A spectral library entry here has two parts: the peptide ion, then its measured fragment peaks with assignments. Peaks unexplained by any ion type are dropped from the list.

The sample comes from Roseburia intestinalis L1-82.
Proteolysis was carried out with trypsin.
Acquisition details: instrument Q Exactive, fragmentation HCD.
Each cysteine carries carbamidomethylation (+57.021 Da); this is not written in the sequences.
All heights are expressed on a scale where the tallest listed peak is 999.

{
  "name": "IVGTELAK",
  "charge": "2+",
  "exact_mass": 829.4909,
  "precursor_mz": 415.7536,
  "data": [[72.081, 224, "imm(V)"], [74.061, 15, "imm(T)"], [84.045, 22, "imm(E-18)"], [84.081, 83, "imm(K-17)"], [86.097, 999, "imm(L/I)"], [102.055, 32, "imm(E)"], [129.102, 133, "y1-18"], [130.086, 34, "y1-17"], [141.066, 19, "internal GT-18"], [147.113, 62, "y1"], [159.076, 27, "internal GT"], [185.165, 431, "a2"], [200.139, 34, "y2-18"], [213.159, 65, "b2"], [218.150, 65, "y2"], [270.108, 65, "internal GTE-18"], [270.180, 15, "b3"], [288.119, 61, "internal GTE"], [313.223, 14, "y3-18"], [331.233, 39, "y3"], [401.202, 24, "internal GTEL"], [600.333, 22, "y6-18"], [618.345, 222, "y6"], [717.414, 64, "y7"]]
}
ID confidence: 0.99

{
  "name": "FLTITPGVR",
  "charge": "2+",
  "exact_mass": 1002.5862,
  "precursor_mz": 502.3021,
  "data": [[70.066, 99, "imm(P)"], [72.081, 148, "imm(V)"], [74.061, 44, "imm(T)"], [86.097, 999, "imm(L/I)"], [120.081, 935, "imm(F)"], [155.081, 15, "internal PG"], [158.092, 17, "y1-17"], [175.119, 111, "y1"], [187.144, 152, "internal LT-28"], [197.128, 35, "internal LT-18"], [214.634, 20, "y4^2"], [215.139, 100, "internal LT"], [233.164, 591, "a2"], [254.150, 18, "internal PGV"], [261.159, 184, "b2"], [316.186, 15, "internal TIT"], [344.197, 77, "b3-18"], [362.207, 51, "b3"], [363.219, 42, "y7-18^2"], [411.234, 83, "y4-17"], [419.760, 27, "y8-18^2"], [428.261, 203, "y4"], [512.278, 15, "y5-17"], [529.309, 244, "y5"], [642.392, 145, "y6"], [725.429, 17, "y7-18"], [743.440, 593, "y7"], [856.524, 37, "y8"]]
}
ID confidence: 0.99